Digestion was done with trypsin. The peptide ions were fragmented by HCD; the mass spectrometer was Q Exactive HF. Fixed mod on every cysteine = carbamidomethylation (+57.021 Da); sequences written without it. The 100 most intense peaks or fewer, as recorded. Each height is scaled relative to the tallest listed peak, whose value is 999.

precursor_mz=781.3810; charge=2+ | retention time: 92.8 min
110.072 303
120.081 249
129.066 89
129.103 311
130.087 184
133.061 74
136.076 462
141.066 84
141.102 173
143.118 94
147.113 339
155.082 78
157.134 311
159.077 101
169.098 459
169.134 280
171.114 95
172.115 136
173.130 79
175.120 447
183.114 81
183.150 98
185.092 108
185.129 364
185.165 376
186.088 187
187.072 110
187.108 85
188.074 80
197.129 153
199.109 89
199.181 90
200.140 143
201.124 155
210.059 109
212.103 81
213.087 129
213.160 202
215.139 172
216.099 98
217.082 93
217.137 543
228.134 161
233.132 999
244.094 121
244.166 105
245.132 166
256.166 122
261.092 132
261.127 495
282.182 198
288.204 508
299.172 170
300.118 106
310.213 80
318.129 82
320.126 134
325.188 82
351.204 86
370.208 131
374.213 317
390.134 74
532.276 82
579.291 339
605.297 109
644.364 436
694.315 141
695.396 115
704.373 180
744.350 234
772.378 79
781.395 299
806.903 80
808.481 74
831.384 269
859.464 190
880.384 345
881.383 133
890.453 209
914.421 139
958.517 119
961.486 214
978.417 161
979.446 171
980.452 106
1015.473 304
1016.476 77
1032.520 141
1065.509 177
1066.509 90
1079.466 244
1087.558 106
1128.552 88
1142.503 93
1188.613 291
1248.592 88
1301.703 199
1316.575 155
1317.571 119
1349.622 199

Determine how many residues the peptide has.
Peptide length = 14 residues.

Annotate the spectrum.
175.120 (y1), 288.204 (y2), 532.276 (y4), 744.350 (y6), 831.384 (y7), 978.417 (y8), 1079.466 (y9), 185.129 (b2), 256.166 (b3), 370.208 (b4), 914.421 (y8-CH4SO), 1015.473 (y9-CH4SO), 1128.552 (y10-CH4SO), 1142.503 (b11-NH3), 157.134 (a2), 772.378 (precursor-H2O 2+), 1016.476 (y9-CH4SO M+1)

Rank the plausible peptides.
{"ALANLTM[Oxidation]SPDEDLR": "very high, 99%"}

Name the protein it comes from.
Armadillo-type protein (CELE_Y38E10A.22, H2KMK6, Caenorhabditis elegans), residues 118 to 131.